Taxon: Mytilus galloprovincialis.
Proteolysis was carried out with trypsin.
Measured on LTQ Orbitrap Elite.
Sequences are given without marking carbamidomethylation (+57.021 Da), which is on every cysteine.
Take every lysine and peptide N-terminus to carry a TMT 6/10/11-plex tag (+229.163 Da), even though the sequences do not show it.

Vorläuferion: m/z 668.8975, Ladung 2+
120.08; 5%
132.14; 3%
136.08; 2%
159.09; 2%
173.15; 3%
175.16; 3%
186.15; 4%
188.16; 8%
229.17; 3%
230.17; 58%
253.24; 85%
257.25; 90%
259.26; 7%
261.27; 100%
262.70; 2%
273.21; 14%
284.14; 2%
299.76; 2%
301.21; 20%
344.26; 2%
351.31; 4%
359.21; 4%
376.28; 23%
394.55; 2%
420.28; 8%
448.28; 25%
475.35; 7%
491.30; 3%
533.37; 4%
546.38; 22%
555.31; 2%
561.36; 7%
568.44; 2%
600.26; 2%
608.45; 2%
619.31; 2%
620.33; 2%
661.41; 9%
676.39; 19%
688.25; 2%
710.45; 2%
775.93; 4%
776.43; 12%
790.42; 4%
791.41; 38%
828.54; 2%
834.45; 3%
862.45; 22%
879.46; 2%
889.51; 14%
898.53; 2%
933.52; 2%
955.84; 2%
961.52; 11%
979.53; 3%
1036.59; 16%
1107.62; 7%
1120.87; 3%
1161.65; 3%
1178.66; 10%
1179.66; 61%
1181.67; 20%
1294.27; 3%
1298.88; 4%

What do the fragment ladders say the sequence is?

The 2+ precursor at m/z 668.8975 corresponds to a neutral mass of 1335.780 Da.

Starting from water plus a proton (19.018), the y series reads from the C-terminus:
y1 376.28: +357.26 = K(+229.16)
y2 475.35: +99.07 = V
y3 546.38: +71.03 = A
y4 661.41: +115.03 = D
y5 776.43: +115.02 = D
y6 889.51: +113.08 = L/I
y7 1036.59: +147.08 = F
What is left from the last y ion to MH+: 300.20 = A with the terminal +229.16

b series | from N-terminus | start H+ (1.007):
b1 301.21: +300.20 = A with the terminal +229.16
b2 448.28: +147.07 = F
b3 561.36: +113.08 = L/I
b4 676.39: +115.03 = D
b5 791.41: +115.02 = D
b6 862.45: +71.04 = A
b7 961.52: +99.07 = V
Between the last b ion and the whole peptide (MH+ - H2O): 357.26 = K(+229.16)

Calculated mass 1335.780 Da; matched peptide AFIDDAVK. Caveat: nothing in these steps tells L from I.

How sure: secure
Interpreted peaks: 230.17 [intact tag], 791.41 [b5+], 448.28 [b2+], 376.28 [y1+], 546.38 [y3+], 862.45 [b6+], 301.21 [b1+], 676.39 [b4+], 1036.59 [y7+], 889.51 [y6+], 273.21 [a1+], 776.43 [y5+], 961.52 [b7+], 661.41 [y4+], 420.28 [a2+], 475.35 [y2+], 561.36 [b3+], 120.08 [Imm-F], 533.37 [a3+], 834.45 [a6+], 933.52 [a7+]